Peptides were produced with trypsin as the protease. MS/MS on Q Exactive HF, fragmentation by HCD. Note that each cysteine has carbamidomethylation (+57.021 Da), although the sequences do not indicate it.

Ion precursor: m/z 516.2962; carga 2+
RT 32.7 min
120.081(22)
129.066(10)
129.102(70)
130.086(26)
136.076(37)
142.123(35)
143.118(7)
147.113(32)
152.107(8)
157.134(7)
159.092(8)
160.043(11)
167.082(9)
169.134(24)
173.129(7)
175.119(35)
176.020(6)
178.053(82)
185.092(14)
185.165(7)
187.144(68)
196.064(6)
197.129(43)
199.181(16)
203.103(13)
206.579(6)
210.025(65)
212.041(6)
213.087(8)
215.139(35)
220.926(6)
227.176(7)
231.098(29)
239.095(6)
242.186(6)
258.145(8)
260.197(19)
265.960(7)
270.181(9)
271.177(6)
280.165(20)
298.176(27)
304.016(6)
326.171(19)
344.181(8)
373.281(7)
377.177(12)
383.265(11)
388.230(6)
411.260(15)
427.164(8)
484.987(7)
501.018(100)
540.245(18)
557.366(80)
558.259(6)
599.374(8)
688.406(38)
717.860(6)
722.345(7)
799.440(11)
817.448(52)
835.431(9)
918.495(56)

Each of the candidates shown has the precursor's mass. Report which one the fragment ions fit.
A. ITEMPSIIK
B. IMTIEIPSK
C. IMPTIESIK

A, namely ITEMPSIIK.

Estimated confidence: 99%
Fragment matches:
557.366	y5
129.102	y1-H2O
187.144	a2
918.495	y8
817.448	y7
197.129	b2-H2O
688.406	y6
215.139	b2
147.113	y1
298.176	PSI internal
130.086	y1-NH3
280.165	PSI-H2O internal
260.197	y2
326.171	b3-H2O
411.260	PSII internal
799.440	y7-H2O
270.181	y5-H2O++
344.181	b3
373.281	y3
242.186	y2-H2O